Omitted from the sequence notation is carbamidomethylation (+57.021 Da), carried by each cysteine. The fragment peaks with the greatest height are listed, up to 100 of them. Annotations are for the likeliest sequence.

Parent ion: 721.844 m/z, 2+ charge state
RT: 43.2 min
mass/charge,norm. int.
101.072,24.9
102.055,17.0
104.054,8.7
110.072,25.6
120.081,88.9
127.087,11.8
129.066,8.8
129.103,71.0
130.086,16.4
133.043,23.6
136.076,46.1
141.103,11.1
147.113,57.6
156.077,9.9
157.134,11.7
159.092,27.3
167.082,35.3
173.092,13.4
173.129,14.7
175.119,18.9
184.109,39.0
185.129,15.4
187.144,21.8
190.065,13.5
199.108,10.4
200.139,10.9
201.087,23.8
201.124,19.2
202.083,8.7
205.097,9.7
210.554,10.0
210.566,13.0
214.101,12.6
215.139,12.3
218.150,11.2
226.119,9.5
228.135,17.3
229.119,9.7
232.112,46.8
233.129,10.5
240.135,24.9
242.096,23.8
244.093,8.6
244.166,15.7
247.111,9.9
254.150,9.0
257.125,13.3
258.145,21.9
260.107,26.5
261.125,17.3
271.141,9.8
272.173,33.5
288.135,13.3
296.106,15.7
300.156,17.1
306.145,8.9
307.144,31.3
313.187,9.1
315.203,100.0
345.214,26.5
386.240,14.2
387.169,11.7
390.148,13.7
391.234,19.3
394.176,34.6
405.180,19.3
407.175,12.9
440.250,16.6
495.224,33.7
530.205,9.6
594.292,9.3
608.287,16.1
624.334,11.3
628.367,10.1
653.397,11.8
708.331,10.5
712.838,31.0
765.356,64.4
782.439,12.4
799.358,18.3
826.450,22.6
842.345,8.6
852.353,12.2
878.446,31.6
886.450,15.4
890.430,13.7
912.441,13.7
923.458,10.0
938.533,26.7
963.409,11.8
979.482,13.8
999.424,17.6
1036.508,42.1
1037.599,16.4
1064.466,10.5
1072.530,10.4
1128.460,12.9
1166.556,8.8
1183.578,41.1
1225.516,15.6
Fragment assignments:
| m/z | ion |
|---|---|
| 147.113 | y1 |
| 307.144 | y2 |
| 394.176 | y3 |
| 495.224 | y4 |
| 594.292 | y5 |
| 708.331 | y6 |
| 765.356 | y7 |
| 878.446 | y8 |
| 979.482 | y9 |
| 1036.508 | y10 |
| 1183.578 | y11 |
| 260.107 | b2 |
| 407.175 | b3 |
| 129.103 | y1-H2O |
| 130.086 | y1-NH3 |
| 1166.556 | y11-NH3 |
| 242.096 | b2-H2O |
| 390.148 | b3-NH3 |
| 101.072 | a1 |
| 232.112 | a2 |
| 712.838 | prec-H2O++ |
| 271.141 | internal GNV |
| 288.135 | internal FGT-H2O |
| 306.145 | internal FGT |
| 104.054 | imm. M |
| 120.081 | imm. F |
| 133.043 | imm. C(cam) |
Best candidate: QMFGTLGNVTSCK
Est. probability: 0.99
Modifications: only the fixed ones; Monoisotopic mass: 1441.6694 Da; Share of listed intensity explained: 39%; Bonds covered: 11 of 12; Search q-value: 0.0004; Precursor neutral mass: 1441.673 Da; Order not shown by the fragments: Q1-M2

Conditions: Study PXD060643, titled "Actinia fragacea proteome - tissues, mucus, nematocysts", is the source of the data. The sample originates from Actinia fragacea. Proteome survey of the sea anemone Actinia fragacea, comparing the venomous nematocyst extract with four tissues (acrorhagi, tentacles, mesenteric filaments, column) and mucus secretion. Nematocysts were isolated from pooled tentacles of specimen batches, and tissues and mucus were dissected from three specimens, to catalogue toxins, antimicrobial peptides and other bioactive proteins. Sample conditions: extract: SDT buffer protein extract, trypsin digest. Digestion enzyme: trypsin. Note that the data were acquired on Q Exactive HF with HCD fragmentation.